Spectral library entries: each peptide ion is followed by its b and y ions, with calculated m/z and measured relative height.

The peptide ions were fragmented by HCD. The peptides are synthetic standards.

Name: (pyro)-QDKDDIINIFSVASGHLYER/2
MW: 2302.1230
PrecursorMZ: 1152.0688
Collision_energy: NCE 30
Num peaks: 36
175.119 20 y(1)
304.162 10 y(2)
355.161 8 b(3)
467.225 23 y(3)
470.188 31 b(4)
580.309 19 y(4)
585.215 68 b(5)
698.299 61 b(6)
717.368 11 y(5)
765.378 3 b(14)(2+)
774.389 22 y(6)
803.423 1 y(14)(2+)
811.383 38 b(7)
859.965 3 y(15)(2+)
861.421 36 y(7)
862.418 16 b(16)(2+)
917.478 6 y(16)(2+)
925.426 25 b(8)
932.458 65 y(8)
974.992 3 y(17)(2+)
1031.527 24 y(9)
1038.510 23 b(9)
1039.039 6 y(18)(2+)
1118.559 69 y(10)
1185.579 7 b(10)
1265.627 100 y(11)
1272.611 3 b(11)
1371.679 2 b(12)
1378.711 26 y(12)
1442.716 2 b(13)
1492.754 59 y(13)
1605.838 29 y(14)
1718.922 5 y(15)
1723.829 2 b(16)
1833.949 2 y(16)
1836.913 3 b(17)

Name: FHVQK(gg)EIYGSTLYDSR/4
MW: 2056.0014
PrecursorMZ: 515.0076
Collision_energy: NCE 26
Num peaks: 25
175.119 3 y(1)
262.151 37 y(2)
270.624 21 y(4)(2+)
285.135 7 b(2)
327.166 4 y(5)(2+)
377.178 41 y(3)
377.703 2 b(5)(2+)
384.203 5 b(3)
442.225 2 b(6)(2+)
498.767 4 b(7)(2+)
512.262 5 b(4)
540.241 100 y(4)
580.298 6 b(8)(2+)
608.809 8 b(9)(2+)
628.304 2 b(15)(3+)
637.318 3 y(15)(3+)
652.325 10 b(10)(2+)
653.325 15 y(5)
702.849 16 b(11)(2+)
754.399 3 b(5)
759.391 4 b(12)(2+)
883.442 3 b(6)
898.427 1 y(8)
996.526 4 b(7)
1159.589 1 b(8)

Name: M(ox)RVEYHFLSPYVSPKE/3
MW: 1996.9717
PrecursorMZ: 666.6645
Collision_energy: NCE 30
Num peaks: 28
148.060 13 y(1)
276.155 17 y(2)
373.208 48 y(3)
410.216 9 y(7)(2+)
416.692 100 b(6)(2+)
453.732 3 y(8)(2+)
460.240 25 y(4)
490.226 61 b(7)(2+)
532.255 14 b(4)
546.768 24 b(8)(2+)
559.309 8 y(5)
590.284 35 b(9)(2+)
638.811 5 b(10)(2+)
652.338 3 y(11)(2+)
695.318 29 b(5)
720.342 18 b(11)(2+)
722.372 4 y(6)
733.869 2 y(12)(2+)
769.877 9 b(12)(2+)
813.393 10 b(13)(2+)
819.425 28 y(7)
832.377 17 b(6)
906.457 23 y(8)
979.445 2 b(7)
1019.541 15 y(9)
1092.530 5 b(8)
1166.609 8 y(10)
1179.562 6 b(9)

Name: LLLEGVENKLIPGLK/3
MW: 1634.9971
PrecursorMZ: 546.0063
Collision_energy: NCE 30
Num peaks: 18
147.113 4 y(1)
227.175 23 b(2)
317.218 1 y(3)
340.259 2 b(3)
414.271 30 y(4)
441.792 2 y(8)(2+)
527.355 3 y(5)
555.848 2 y(10)(2+)
584.358 23 y(11)(2+)
648.880 28 y(12)(2+)
705.422 100 y(13)(2+)
754.435 2 b(7)
761.964 24 y(14)(2+)
882.577 3 y(8)
996.572 10 b(9)
1011.620 7 y(9)
1109.656 4 b(10)
1167.710 4 y(11)

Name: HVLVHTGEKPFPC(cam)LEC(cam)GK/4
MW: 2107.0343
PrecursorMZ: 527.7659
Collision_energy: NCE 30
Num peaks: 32
147.113 16 y(1)
204.134 10 y(2)
237.135 42 b(2)
293.677 46 b(5)(2+)
344.200 22 b(6)(2+)
350.219 23 b(3)
364.165 25 y(3)
366.873 9 b(10)(3+)
415.896 15 b(11)(3+)
432.191 100 y(7)(2+)
437.233 9 b(8)(2+)
448.247 12 b(12)(3+)
449.287 58 b(4)
493.208 19 y(4)
501.280 17 b(9)(2+)
501.591 13 b(13)(3+)
549.806 8 b(10)(2+)
553.925 12 y(14)(3+)
554.252 18 y(9)(2+)
586.346 9 b(5)
606.292 36 y(5)
618.299 12 y(10)(2+)
623.341 20 b(11)(2+)
624.643 5 y(16)(3+)
657.666 10 y(17)(3+)
711.331 24 y(12)(2+)
744.415 20 b(7)
761.855 49 y(13)(2+)
766.322 32 y(6)
863.375 86 y(7)
873.458 4 b(8)
1107.496 22 y(9)

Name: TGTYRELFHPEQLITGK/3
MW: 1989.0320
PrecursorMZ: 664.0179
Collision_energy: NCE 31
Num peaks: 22
147.113 17 y(1)
159.076 2 b(2)
204.134 37 y(2)
305.182 42 y(3)
418.266 7 y(4)
443.256 71 y(8)(2+)
511.785 10 y(9)(2+)
531.350 5 y(5)
553.275 31 b(9)(2+)
659.409 12 y(6)
666.323 18 b(11)(2+)
708.331 8 b(6)
730.352 70 b(12)(2+)
786.894 76 b(13)(2+)
788.451 14 y(7)
821.415 14 b(7)
843.436 29 b(14)(2+)
885.504 100 y(8)
893.960 8 b(15)(2+)
922.471 8 b(16)(2+)
968.484 93 b(8)
1105.542 67 b(9)

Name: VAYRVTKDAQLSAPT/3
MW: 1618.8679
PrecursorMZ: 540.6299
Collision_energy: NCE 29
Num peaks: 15
171.113 7 b(2)
217.118 100 y(2)
288.155 4 y(3)
467.261 4 b(8)(2+)
490.277 4 b(4)
502.780 5 b(9)(2+)
566.809 7 b(10)(2+)
589.346 4 b(5)
623.351 5 b(11)(2+)
666.867 6 b(12)(2+)
690.393 10 b(6)
702.386 23 b(13)(2+)
818.488 2 b(7)
933.515 2 b(8)
1004.552 2 b(9)

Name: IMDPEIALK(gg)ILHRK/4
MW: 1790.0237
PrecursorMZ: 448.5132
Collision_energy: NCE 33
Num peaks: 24
147.113 8 y(1)
245.132 7 b(2)
277.182 2 y(4)(2+)
303.214 14 y(2)
360.159 30 b(3)
364.905 2 y(8)(3+)
440.273 30 y(3)
454.793 30 y(6)(2+)
457.212 10 b(4)
477.965 17 y(11)(3+)
511.335 49 y(7)(2+)
546.854 100 y(8)(2+)
553.357 38 y(4)
586.254 32 b(5)
603.396 31 y(9)(2+)
666.441 43 y(5)
667.917 15 y(10)(2+)
699.338 5 b(6)
716.443 20 y(11)(2+)
770.375 2 b(7)
773.957 3 y(12)(2+)
908.579 17 y(6)
1021.663 6 y(7)
1092.700 5 y(8)